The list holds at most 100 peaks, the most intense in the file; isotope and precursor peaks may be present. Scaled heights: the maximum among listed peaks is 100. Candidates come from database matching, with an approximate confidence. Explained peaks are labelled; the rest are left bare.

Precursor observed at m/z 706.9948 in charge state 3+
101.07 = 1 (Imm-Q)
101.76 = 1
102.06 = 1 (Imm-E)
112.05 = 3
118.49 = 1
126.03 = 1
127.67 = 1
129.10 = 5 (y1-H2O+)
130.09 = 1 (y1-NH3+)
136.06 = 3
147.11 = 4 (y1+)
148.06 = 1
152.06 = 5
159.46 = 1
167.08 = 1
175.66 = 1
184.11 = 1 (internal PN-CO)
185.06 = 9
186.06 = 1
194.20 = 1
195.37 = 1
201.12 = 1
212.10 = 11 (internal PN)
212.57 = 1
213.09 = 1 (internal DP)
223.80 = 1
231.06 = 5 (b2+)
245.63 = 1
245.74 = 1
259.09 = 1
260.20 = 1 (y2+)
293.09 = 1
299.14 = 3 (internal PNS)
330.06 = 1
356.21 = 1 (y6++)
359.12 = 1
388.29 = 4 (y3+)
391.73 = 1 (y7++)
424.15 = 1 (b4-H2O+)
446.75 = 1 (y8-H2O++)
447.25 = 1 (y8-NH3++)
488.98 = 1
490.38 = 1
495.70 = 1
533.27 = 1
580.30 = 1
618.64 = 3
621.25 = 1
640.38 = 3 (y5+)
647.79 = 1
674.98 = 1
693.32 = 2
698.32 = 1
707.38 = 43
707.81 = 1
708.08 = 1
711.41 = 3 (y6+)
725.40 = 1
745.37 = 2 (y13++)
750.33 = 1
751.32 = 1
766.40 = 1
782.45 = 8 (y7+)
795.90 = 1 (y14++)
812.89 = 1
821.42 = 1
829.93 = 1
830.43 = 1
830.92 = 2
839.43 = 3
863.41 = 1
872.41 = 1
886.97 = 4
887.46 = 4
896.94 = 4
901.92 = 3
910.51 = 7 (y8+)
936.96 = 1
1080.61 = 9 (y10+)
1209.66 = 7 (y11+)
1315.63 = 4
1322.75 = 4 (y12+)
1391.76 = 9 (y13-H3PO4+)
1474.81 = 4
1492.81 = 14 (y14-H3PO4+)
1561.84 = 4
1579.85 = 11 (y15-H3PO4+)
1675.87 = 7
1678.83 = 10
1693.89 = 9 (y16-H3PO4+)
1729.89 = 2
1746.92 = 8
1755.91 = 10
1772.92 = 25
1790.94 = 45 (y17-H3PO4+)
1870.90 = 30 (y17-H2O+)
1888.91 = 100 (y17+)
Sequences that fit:
  DDPNSTS[Phospho]LEGLQAAHDKIK - 95%
Theoretical neutral mass: 2117.9630 Da; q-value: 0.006; Taxon: Exaiptasia diaphana; Cleavage: one end was not made by the enzyme; Order not fixed by the main ion series: P3-S5, G10-L11, H15-D16

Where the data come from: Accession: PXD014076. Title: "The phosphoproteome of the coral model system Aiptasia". Species of origin: Exaiptasia diaphana. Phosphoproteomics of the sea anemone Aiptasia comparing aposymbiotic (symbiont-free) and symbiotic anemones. Urea lysis, FASP trypsin/Lys-C digestion, high pH reversed-phase fractionation, TiO2 phosphopeptide enrichment, nanoLC on C18 with Q Exactive HF (DDA) or Orbitrap Fusion Lumos (DIA). Recorded for this sample: material: whole anemones; extract: TiO2 phosphopeptide enrichment after high pH fractionation. Peptides were generated by digestion with trypsin. The peak lists were processed by MaxQuant, which moves fragments of known charge to their 1+ m/z.